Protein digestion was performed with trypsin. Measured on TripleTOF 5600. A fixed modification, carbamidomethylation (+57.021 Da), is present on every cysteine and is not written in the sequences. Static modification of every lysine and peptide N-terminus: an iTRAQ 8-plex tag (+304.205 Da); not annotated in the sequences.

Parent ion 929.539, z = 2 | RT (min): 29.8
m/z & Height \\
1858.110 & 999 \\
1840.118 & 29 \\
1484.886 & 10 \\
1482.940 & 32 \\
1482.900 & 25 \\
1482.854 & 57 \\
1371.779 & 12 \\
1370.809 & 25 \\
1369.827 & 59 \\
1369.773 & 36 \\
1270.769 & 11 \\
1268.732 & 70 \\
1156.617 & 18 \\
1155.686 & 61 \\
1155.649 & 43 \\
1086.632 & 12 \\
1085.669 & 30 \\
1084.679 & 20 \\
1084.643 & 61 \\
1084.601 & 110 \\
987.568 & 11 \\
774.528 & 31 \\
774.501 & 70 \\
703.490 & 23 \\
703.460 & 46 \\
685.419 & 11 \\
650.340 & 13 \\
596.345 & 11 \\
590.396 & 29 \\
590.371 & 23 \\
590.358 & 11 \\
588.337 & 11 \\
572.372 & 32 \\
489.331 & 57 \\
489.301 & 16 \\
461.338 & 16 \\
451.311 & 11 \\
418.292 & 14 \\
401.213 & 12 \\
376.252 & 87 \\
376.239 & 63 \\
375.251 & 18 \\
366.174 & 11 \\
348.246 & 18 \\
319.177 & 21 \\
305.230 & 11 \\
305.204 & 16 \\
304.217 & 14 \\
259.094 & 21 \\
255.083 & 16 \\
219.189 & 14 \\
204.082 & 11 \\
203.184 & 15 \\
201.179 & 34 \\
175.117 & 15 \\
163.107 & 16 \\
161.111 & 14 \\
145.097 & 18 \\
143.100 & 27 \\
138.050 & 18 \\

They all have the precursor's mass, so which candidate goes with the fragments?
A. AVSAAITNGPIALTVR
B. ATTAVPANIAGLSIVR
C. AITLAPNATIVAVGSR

C. Matched b and y ions stand at 4 for A, 3 for B and 16 for C.

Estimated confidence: 99%
Interpreted peaks: {"y1": 175.117, "y3": 319.177, "y6": 588.337, "y10": 987.568, "y11": 1084.601, "y12": 1155.649, "y13": 1268.732, "y14": 1369.773, "y15": 1482.854, "b1": 376.252, "b2": 489.331, "b3": 590.371, "b4": 703.460, "b5": 774.501, "b10": 1270.769, "b11": 1369.827, "y4-NH3": 401.213, "b3-H2O": 572.372, "a2": 461.338}